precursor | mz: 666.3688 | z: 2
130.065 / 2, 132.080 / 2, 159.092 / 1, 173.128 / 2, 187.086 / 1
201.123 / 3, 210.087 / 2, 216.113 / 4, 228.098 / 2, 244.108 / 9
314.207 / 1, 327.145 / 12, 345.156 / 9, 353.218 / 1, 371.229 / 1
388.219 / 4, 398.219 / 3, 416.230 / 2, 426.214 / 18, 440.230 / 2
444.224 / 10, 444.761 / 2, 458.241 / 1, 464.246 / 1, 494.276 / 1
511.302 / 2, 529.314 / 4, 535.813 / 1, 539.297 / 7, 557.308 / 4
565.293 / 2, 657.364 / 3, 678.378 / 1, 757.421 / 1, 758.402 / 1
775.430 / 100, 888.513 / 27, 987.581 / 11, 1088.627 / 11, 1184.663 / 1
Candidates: {"GWTVIPLTSTTR": 0.99}
PTMs: none
Formula: C60H98N16O18
Precursor mass error: -1.1 ppm
Share of listed intensity explained: 92%
Bonds covered: 7 of 11
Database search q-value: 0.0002
Observed mass: 1330.723 Da
Peak assignments: imm(W) at 159.09; TV-CO internal at 173.13; TV internal at 201.12; a2 at 216.11; b2 at 244.11; TVI internal at 314.21; b3-H2O at 327.15; b3 at 345.16; y7++ at 388.22; a4 at 416.23; b4-H2O at 426.21; b4 at 444.22; y8++ at 444.76; y4 at 464.25; a5 at 529.31; y10-H2O++ at 535.81; b5-H2O at 539.30; b5 at 557.31; y5 at 565.29; precursor-H2O++ at 657.36; y6 at 678.38; y7-H2O at 757.42; y7-NH3 at 758.40; y7 at 775.43; y8 at 888.51; y9 at 987.58; y10 at 1088.63

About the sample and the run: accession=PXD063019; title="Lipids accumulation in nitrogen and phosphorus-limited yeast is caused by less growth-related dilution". The study's record names Yarrowia lipolytica and Rhodotorula toruloides. The proteins underwent trypsin digestion. Spectra were acquired by HCD fragmentation.